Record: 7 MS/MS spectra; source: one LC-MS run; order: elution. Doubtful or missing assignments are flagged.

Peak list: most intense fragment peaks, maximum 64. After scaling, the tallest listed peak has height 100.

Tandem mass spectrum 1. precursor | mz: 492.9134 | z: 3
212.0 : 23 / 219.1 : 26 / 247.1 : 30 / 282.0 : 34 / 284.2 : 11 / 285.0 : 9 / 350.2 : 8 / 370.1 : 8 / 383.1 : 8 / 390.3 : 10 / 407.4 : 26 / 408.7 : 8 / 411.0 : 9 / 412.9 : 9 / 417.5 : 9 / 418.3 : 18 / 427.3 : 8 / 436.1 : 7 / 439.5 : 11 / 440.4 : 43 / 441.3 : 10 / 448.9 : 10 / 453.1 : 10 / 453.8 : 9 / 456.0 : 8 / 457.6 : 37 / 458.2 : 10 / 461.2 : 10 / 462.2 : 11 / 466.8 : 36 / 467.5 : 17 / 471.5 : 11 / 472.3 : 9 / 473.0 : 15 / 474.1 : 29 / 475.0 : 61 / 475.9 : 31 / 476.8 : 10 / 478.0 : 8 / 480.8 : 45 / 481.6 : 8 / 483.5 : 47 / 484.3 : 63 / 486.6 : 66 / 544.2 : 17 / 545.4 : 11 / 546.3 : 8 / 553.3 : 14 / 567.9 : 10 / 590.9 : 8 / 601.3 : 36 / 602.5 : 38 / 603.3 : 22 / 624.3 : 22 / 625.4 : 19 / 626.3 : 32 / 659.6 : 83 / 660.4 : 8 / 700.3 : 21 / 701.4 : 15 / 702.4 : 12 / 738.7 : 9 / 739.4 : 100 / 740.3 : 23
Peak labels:
mz,ion
390.3,y3 +QSR
553.3,y4 +Y
624.3,y5 +A
659.6,y11++
739.4,b7
370.1,b7++
462.2,b9++ +LA
486.6,prec-H2O+++
740.3,b7 13C
Leading candidate: GTLNDHTLAYQSR at M+1
Est. probability: 95%
Explained intensity: 24%; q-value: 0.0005; Neutral mass: 1475.718 Da (M+1 peak)

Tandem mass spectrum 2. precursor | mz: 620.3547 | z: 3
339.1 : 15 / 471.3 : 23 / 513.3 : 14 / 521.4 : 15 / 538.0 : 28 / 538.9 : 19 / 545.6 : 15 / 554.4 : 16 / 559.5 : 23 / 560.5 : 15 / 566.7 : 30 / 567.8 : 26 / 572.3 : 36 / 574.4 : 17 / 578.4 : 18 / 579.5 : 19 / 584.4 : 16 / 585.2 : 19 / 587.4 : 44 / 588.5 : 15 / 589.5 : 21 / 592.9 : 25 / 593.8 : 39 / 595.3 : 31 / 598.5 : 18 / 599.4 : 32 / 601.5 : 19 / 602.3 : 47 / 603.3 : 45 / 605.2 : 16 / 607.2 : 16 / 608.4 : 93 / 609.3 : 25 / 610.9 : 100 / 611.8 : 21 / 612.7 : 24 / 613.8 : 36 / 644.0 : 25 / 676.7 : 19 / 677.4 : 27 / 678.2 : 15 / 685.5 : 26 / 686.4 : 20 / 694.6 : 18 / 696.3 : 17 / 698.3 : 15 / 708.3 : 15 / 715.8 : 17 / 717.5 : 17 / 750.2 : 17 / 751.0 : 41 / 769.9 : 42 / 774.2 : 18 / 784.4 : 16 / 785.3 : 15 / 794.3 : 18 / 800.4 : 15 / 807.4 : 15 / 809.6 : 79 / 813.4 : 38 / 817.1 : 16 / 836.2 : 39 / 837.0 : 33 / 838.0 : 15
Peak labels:
mz,ion
471.3,y5
572.3,y6 +T
784.4,y8 +VL
538.0,b9++
587.4,b10++ +V
644.0,b11++ +L
694.6,b12++ +T
685.5,y7 or b12-H2O++
Leading candidate: VYTHSYPLIVLTPAGVK at M+1
Est. probability: 60%
Could also be: anything else, 40%
Neutral mass: 1858.042 Da (M+1 peak)

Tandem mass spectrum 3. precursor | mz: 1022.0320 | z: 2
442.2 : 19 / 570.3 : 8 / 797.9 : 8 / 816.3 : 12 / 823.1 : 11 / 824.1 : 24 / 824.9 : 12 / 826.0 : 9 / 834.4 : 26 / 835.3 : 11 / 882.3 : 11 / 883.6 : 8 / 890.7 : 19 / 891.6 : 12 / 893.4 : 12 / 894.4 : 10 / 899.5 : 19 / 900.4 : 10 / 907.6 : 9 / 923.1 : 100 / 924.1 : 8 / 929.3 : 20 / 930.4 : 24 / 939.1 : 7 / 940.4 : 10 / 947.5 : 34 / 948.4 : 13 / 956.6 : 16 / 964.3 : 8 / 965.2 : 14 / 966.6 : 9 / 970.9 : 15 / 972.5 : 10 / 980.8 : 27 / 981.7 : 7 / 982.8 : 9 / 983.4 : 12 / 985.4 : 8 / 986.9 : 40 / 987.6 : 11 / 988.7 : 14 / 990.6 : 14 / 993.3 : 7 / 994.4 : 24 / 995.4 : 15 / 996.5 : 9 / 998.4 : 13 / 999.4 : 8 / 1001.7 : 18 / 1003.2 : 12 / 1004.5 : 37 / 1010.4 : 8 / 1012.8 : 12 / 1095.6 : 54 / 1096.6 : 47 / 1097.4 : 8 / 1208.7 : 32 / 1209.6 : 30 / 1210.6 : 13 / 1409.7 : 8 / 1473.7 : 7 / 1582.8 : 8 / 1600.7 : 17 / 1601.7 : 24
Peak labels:
mz,ion
442.2,y4
570.3,y5 +Q
899.5,y8 +SEL
998.4,y9 +V
1095.6,y10 +P
1208.7,y11 +L
964.3,y18++
834.4,b8
947.5,b9 +L
1600.7,b15
816.3,b8-H2O
930.4,b9-NH3
1582.8,b15-H2O
1012.8,prec-H2O++
835.3,b8 13C
900.4,y8 13C
948.4,b9 13C
999.4,y9 13C
1096.6,y10 13C
1209.6,y11 13C
Leading candidate: DDFAGQTVLPVSELQPGIR at M+1
Est. probability: 90%
Explained intensity: 37%; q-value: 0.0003; Neutral mass: 2042.049 Da (M+1 peak)

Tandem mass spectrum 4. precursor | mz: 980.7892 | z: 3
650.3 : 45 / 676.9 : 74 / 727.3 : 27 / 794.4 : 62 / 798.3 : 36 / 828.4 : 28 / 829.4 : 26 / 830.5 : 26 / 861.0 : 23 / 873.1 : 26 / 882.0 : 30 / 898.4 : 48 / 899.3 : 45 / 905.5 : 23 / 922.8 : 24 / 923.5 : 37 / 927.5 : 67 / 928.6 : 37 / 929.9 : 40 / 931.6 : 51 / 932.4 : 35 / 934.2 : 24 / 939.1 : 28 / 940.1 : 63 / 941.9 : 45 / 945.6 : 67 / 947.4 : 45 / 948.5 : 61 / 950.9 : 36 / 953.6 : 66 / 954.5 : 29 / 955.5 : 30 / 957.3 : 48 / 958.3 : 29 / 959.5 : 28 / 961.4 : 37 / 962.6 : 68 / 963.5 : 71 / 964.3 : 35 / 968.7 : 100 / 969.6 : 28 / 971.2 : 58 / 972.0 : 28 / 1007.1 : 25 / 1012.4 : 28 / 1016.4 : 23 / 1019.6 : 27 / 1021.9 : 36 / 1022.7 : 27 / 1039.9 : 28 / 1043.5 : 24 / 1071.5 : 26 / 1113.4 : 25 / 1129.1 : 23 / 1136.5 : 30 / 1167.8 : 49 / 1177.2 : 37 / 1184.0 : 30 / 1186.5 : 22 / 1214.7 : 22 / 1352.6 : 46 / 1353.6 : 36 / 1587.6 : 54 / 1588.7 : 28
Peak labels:
mz,ion
650.3,y6
898.4,y8 +TF
1352.6,y12
676.9,y12++
727.3,y13++ +T
1007.1,y18++
927.5,b9
1587.6,b15
794.4,b15++
1021.9,b19++
1012.4,b19-H2O++
1136.5,b21-H2O++
928.6,b9 13C
1353.6,y12 13C
1588.7,b15 13C
Leading candidate: QVSGGWLAQESDDLTPEDITFTTGSER at M+1
Est. probability: 60%
Could also be: anything else, 40%
Neutral mass: 2939.346 Da (M+1 peak)

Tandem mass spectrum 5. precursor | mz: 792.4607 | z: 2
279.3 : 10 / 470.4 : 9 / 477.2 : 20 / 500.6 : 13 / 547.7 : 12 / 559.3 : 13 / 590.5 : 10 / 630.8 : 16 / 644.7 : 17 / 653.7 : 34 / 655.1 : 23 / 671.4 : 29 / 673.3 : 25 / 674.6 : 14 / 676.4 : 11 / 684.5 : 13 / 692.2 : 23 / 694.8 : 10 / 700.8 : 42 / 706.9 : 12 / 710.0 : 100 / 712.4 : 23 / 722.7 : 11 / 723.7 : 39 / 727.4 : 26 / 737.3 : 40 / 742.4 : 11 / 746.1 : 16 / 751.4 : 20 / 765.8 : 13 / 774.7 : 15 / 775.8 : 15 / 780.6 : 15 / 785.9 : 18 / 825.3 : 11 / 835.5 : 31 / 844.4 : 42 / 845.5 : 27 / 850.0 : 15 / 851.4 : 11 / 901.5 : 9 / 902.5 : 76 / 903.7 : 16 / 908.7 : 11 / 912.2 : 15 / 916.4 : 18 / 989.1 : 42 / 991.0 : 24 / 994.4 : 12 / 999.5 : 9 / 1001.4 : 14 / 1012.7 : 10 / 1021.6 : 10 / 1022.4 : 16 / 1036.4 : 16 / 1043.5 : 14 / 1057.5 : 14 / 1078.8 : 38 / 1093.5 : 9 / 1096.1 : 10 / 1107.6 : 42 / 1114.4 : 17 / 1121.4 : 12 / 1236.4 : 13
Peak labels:
mz,ion
279.3,y2 +IF
477.2,y4 +PT
590.5,y5 +L
902.5,y8 +VVN
1114.4,y10 +PD
470.4,b4
994.4,b9
1107.6,b10 +L
653.7,b12++ +PT
710.0,b13++ +I
999.5,y9-H2O
903.7,y8 13C
Leading candidate: LLSRPDVVNLPTIF
Est. probability: 40%
Could also be: anything else, 60%
Neutral mass: 1582.907 Da

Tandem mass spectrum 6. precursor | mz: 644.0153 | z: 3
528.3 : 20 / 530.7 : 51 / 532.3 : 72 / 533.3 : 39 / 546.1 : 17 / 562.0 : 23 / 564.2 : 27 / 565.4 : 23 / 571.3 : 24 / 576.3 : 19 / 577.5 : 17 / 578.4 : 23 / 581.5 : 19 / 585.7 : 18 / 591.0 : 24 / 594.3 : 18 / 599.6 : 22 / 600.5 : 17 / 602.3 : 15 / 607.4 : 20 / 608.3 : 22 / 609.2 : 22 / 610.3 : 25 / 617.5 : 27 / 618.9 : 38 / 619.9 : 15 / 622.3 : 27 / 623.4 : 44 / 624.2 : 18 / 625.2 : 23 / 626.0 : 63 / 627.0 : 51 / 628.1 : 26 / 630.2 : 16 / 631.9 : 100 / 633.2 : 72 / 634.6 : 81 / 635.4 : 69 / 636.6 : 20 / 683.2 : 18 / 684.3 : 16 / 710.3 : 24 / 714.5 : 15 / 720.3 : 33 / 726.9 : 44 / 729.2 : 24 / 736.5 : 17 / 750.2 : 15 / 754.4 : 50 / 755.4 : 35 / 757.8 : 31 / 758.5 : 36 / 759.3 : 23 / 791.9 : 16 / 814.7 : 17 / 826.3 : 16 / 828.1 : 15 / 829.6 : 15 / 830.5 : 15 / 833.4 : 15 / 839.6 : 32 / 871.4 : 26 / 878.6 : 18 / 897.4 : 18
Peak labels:
mz,ion
564.2,y5
878.6,y8 +QDA
546.1,y10++ +LV
839.6,b8
726.9,b14++
Leading candidate: LSSPIIDLLVQDASSSQR at M+1
Est. probability: 30%
Could also be: anything else, 70%
Neutral mass: 1929.024 Da (M+1 peak)

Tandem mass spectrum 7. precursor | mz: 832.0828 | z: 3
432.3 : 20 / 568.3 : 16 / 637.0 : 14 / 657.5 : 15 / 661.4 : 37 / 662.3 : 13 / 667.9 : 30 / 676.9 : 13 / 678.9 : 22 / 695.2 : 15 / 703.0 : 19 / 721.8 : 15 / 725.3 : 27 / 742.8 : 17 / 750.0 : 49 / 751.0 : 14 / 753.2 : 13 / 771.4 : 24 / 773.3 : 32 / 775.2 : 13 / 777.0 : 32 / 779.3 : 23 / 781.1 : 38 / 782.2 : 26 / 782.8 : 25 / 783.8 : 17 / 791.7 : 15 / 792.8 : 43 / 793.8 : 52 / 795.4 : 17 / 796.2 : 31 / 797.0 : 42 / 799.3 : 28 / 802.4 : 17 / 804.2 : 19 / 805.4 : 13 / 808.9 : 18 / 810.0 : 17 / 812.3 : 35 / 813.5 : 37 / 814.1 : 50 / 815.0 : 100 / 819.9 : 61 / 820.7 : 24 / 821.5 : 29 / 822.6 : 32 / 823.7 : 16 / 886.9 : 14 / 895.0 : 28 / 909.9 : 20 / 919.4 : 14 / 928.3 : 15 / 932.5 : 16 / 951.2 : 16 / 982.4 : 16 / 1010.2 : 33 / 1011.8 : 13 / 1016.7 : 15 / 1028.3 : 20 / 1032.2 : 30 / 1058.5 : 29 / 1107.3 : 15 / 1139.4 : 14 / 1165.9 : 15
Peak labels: no ion series assigned
Leading candidate: no peptide assigned
Neutral mass: 2493.227 Da

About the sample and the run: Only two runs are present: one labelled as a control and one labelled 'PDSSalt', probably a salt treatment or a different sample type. Protease: trypsin. Fragment ions were generated by CID. Expect fragment mass errors of up to 0.5 m/z.